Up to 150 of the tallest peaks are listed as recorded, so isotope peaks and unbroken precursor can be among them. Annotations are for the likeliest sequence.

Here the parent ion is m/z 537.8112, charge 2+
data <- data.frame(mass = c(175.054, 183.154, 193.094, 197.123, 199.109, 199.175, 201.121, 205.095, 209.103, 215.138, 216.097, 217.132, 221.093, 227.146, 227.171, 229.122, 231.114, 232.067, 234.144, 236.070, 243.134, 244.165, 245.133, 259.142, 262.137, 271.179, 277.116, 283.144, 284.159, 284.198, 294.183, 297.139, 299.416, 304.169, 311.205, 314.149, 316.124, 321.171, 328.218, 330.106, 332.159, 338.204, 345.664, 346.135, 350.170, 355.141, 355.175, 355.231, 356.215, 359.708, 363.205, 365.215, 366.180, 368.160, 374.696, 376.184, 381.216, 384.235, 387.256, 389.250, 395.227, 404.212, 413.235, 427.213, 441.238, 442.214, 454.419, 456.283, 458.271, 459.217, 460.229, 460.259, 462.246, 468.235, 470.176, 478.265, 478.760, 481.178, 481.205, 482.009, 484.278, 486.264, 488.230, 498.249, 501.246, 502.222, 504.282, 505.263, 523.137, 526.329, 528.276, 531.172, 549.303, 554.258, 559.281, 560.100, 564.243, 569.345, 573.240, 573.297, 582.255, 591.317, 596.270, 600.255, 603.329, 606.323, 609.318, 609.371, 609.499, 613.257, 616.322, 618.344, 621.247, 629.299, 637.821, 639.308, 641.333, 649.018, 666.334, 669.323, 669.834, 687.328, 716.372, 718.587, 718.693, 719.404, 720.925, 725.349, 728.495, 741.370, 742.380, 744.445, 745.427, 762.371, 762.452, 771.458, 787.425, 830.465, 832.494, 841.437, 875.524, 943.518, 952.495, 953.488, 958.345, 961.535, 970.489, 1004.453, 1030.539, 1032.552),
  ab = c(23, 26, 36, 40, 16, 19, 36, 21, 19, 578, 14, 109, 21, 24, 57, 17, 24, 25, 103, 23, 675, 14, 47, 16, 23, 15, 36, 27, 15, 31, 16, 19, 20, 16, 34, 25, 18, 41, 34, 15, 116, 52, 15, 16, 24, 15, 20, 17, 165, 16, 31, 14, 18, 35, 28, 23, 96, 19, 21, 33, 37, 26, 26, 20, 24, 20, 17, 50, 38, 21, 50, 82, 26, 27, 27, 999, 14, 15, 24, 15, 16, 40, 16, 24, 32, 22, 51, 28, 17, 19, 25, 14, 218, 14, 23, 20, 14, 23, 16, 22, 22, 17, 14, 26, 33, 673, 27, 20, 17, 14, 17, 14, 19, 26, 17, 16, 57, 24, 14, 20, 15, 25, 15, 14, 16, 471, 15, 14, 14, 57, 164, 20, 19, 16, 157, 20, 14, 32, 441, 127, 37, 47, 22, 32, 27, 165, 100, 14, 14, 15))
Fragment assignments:
234.144	y2
381.216	y3
478.265	y4
549.303	y5
606.323	y6
719.404	y7
832.494	y8
961.535	y9
243.134	b2
356.215	b3
526.329	b5
363.205	y3-H2O
460.259	y4-H2O
943.518	y9-H2O
338.204	b3-H2O
215.138	a2
328.218	a3
284.198	internal-IIG
314.149	internal-PFS-H2O
332.159	internal-PFS
355.231	internal-IIGA
Best candidate: IEIIGAPFSK - secure, 99%
Modifications: none; Chemical formula: C51H83N11O14; Backbone bonds with an ion: 8 of 9; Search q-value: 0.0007; Protein's organism: Rattus norvegicus; Neutral mass: 1073.608 Da; Cleavage: one end was not made by the enzyme

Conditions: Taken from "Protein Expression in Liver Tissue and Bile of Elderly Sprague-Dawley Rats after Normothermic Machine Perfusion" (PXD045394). The sample was prepared from Rattus norvegicus. Recorded for this sample: strain: Sprague-Dawley; material: liver tissue. Proteolytic enzyme: trypsin. Recorded on impact II.